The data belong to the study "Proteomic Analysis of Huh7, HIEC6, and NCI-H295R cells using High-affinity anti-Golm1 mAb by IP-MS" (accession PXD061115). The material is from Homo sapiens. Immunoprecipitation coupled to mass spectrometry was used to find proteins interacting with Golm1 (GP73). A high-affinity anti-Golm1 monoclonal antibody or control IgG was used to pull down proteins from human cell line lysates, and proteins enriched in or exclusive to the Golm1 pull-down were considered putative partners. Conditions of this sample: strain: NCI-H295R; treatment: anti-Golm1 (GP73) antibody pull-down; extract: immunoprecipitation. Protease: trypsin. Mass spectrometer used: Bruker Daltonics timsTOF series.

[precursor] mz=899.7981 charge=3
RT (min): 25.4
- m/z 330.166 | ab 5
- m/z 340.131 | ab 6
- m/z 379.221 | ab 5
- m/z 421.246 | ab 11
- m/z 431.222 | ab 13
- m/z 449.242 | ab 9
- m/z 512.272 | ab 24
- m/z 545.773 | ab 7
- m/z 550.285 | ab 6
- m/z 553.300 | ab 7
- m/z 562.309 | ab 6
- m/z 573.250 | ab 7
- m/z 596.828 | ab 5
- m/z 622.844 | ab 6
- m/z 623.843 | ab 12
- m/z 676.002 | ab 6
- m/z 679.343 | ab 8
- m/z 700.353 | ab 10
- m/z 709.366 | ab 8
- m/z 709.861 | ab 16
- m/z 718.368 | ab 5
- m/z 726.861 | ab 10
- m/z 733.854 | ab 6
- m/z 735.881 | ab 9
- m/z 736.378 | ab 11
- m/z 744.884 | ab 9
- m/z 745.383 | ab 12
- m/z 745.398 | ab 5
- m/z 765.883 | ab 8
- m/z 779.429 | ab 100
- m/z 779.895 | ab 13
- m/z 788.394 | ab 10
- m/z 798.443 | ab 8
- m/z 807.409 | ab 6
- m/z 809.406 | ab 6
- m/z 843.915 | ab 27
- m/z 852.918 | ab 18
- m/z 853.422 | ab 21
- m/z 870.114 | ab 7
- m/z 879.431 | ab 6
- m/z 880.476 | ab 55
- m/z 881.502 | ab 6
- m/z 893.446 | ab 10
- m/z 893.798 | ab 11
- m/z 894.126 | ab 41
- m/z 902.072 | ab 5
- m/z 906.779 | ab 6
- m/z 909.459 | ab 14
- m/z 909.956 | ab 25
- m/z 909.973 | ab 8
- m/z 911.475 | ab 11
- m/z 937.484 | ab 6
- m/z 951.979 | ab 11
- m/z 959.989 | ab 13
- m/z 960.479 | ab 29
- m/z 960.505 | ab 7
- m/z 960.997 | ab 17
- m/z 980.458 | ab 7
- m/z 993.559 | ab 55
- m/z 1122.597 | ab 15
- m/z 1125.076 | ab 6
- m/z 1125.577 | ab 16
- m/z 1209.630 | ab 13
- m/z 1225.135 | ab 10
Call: TFTVTEKPE[Carbamidomethyl]VIDASELTPAVTTYK (0.35) / TFTVTE[Carbamidomethyl]KPEVIDASELTPAVTTYK (0.20) / TFTVTEK[Carbamidomethyl]PEVIDASELTPAVTTYK (0.10) / TFTVTEKPEVID[Carbamidomethyl]ASELTPAVTTYK (0.05) / another sequence or form (0.30)
Neutral mass: 2696.372 Da
Assigned peaks for the leading candidate: 330.166 = int(VTE); 421.246 = a4; 431.222 = b4-18; 449.242 = b4; 512.272 = y4; 545.773 = b9^2; 550.285 = b5; 553.300 = y10-17^2; 700.353 = b12-18^2; 709.366 = b12^2; 735.881 = b13-18^2; 736.378 = b13-17^2; 744.884 = b13^2; 745.383 = b13^2 13C; 779.429 = y7; 779.895 = b14-17^2; 788.394 = b14^2; 807.409 = b7; 843.915 = b15-18^2; 852.918 = b15^2; 853.422 = b15^2 13C; 880.476 = y8; 893.798 = precursor-18^3; 894.126 = precursor-17^3; 909.459 = b16^2; 909.956 = b16^2 13C; 937.484 = y17-17^2; 959.989 = b17^2; 993.559 = y9; 1122.597 = y10; 1125.076 = y20^2; 1209.630 = y11; 1225.135 = y22^2